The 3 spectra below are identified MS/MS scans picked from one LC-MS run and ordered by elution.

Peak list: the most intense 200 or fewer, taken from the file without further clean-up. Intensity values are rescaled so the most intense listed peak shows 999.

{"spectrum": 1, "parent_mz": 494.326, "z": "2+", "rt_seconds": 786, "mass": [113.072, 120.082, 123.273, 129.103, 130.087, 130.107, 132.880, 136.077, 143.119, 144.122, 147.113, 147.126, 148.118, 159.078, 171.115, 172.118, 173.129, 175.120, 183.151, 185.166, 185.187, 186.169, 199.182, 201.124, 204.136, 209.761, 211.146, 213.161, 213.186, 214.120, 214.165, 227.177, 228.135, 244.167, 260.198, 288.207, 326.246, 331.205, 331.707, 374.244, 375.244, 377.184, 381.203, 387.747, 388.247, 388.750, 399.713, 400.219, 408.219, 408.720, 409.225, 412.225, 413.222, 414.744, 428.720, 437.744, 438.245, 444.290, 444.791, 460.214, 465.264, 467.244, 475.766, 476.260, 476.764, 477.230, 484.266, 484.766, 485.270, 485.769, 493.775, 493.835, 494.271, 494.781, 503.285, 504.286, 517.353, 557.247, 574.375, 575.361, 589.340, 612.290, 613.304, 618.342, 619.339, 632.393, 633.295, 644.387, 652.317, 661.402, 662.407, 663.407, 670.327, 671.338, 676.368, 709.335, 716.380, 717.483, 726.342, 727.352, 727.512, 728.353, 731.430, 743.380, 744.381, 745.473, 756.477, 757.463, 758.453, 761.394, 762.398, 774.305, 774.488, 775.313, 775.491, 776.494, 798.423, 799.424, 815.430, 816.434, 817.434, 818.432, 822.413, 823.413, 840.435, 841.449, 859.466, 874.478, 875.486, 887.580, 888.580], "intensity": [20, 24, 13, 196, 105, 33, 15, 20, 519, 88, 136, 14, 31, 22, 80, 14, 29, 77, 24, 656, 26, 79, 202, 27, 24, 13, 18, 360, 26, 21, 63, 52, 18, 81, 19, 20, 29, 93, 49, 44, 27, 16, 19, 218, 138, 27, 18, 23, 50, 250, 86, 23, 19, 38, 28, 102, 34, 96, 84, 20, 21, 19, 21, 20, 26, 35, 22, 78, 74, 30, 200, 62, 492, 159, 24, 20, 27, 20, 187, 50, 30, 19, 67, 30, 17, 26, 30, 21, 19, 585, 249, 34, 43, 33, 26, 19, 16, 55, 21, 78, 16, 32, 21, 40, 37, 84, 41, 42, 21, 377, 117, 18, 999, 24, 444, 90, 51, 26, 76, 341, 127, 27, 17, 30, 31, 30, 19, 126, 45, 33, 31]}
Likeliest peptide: VILSGTKLR picked at isotope +1
How sure: 99%
Cleavages seen: 7 of 8
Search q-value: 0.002
Source protein: sulfate adenylyltransferase (sat, A0A4P6HMC6)
Position in protein: 375-383
Interpreted peaks:
159.078  int(GT)
173.129  int(LS-CO)
175.120  y1
185.166  a2
186.169  a2 13C
199.182  int(IL-CO)
201.124  int(LS)
213.161  b2
214.165  b2 13C
227.177  int(IL)
288.207  y2
326.246  b3
331.205  y6++
331.707  y6++ 13C
387.747  y7++
388.247  y7++ 13C
388.750  y7++ 13C2
444.290  y8++
444.791  y8++ 13C
517.353  y4
574.375  y5
661.402  y6
662.407  y6 13C
663.407  y6 13C2
756.477  y7-H2O
757.463  y7-NH3
774.488  y7
775.491  y7 13C
776.494  y7 13C2
887.580  y8
888.580  y8 13C

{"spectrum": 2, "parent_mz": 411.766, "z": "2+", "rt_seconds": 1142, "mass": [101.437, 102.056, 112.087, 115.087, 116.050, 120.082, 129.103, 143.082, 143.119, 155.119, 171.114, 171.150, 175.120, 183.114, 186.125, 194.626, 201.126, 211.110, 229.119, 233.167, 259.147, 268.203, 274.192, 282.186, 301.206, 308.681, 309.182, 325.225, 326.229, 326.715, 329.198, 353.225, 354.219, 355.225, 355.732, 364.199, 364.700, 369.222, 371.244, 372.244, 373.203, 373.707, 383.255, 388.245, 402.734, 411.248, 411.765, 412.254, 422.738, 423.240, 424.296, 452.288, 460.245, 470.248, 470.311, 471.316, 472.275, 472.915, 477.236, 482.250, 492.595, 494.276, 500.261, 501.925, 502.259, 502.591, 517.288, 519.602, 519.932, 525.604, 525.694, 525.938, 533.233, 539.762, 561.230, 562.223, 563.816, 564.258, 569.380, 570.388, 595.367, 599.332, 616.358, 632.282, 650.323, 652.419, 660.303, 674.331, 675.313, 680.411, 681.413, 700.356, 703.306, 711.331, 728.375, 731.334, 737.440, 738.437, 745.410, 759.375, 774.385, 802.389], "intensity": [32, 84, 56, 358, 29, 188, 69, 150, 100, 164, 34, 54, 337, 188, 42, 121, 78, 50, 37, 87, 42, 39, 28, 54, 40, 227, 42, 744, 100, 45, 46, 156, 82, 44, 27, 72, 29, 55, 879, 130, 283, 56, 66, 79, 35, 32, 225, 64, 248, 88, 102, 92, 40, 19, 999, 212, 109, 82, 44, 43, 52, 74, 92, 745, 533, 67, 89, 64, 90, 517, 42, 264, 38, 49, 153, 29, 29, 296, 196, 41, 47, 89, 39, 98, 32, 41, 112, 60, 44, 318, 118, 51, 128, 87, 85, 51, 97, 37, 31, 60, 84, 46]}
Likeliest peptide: GLT[Dehydrated]VVPVR
How sure: 90%
Cleavages seen: 7 of 7
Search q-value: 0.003
Source protein: SsrA-binding protein (smpB, A0A4P6HPU1)
Position in protein: 104-111
Interpreted peaks:
112.087  imm R-NH3
143.119  a2
171.114  b2
175.120  y1
274.192  y2
325.225  a4
326.229  a4 13C
326.715  y6++
353.225  b4
354.219  y3-NH3
355.225  y3-NH3 13C
371.244  y3
372.244  y3 13C
383.255  y7++
411.765  p++
424.296  a5
452.288  b5
470.311  y4
471.316  y4 13C
569.380  y5
570.388  y5 13C
652.419  y6

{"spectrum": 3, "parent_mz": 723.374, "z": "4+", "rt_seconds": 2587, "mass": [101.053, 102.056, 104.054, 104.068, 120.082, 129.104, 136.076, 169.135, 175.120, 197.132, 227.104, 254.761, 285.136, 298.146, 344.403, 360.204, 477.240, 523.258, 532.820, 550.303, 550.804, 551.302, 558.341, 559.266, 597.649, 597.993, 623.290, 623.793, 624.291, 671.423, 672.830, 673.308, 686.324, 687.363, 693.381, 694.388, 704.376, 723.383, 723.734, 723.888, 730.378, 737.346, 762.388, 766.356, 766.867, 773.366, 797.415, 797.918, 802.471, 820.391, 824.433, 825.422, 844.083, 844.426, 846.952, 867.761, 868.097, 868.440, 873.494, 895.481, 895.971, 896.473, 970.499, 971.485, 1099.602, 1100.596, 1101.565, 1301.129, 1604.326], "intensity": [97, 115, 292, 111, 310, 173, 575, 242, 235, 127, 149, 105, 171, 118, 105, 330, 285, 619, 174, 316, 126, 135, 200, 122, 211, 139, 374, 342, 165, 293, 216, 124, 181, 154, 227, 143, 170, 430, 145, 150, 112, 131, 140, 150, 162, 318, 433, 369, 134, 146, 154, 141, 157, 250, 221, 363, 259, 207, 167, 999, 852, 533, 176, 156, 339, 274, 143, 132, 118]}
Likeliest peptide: RHGATAVMEYEVEGFLPEAMLNGLVR picked at isotope +1
How sure: 90%
Cleavages seen: 12 of 25
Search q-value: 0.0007
Source protein: Glutamate--tRNA ligase (gltX, A0A4P6HHH1)
Position in protein: 240-265
Interpreted peaks:
102.056  imm E
104.054  imm M
120.082  imm F
136.076  imm Y
175.120  y1
477.240  b9++
550.303  y10++
550.804  y10++ 13C
551.302  y10++ 13C2
558.341  y5
623.290  b11++
623.793  b11++ 13C
624.291  b11++ 13C2
671.423  y6
672.830  b12++
693.381  b7
694.388  b7 13C
737.346  b13++
802.471  y7
824.433  b8
873.494  y8
1099.602  y10
1100.596  y10 13C

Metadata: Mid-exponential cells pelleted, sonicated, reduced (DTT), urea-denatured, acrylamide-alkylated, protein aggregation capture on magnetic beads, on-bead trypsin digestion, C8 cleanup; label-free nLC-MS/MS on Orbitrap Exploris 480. The sample: material: cells; genotype: wild type; treatment: electron donor: ethanol; dose: 20 mM; medium: sulfate basal medium with cobalt and vitamin B12; time: mid-exponential phase. Enzymatic digestion was performed using trypsin. Instrument: Orbitrap Exploris 480; fragmentation: HCD.